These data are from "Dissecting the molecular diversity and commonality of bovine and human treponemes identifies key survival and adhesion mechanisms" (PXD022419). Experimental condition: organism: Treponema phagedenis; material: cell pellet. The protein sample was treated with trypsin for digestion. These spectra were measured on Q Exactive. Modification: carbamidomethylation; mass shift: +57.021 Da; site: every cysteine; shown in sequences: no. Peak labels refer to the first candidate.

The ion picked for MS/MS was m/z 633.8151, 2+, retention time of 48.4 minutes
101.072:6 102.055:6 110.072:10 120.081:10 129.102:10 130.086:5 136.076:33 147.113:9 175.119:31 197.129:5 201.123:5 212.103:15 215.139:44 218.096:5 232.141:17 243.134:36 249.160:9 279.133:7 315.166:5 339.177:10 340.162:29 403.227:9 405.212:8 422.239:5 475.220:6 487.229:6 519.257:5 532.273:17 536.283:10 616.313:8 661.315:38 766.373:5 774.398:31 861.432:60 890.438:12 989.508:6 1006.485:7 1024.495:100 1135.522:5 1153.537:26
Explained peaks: 175.119 = y1 +R, 403.227 = y3 +ID, 532.273 = y4 +E, 661.315 = y5 +E, 774.398 = y6 +I, 861.432 = y7 +S, 1024.495 = y8 +Y, 1153.537 = y9 +E, 243.134 = b2 +IE, 1006.485 = y8-H2O, 1135.522 = y9-H2O, 475.220 = b4-H2O, 215.139 = a2, 201.123 = internal SI, 102.055 = imm E, 136.076 = imm Y
First choice: IEYSIEEIDR [0.99]
Modified residues: none; Elemental formula: C55H87N13O21; Precursor mass error: +1.3 ppm; Matched intensity: 68%; Bond coverage: 8 of 9; Neutral mass: 1265.616 Da; Residues whose order the peaks leave open: I8-D9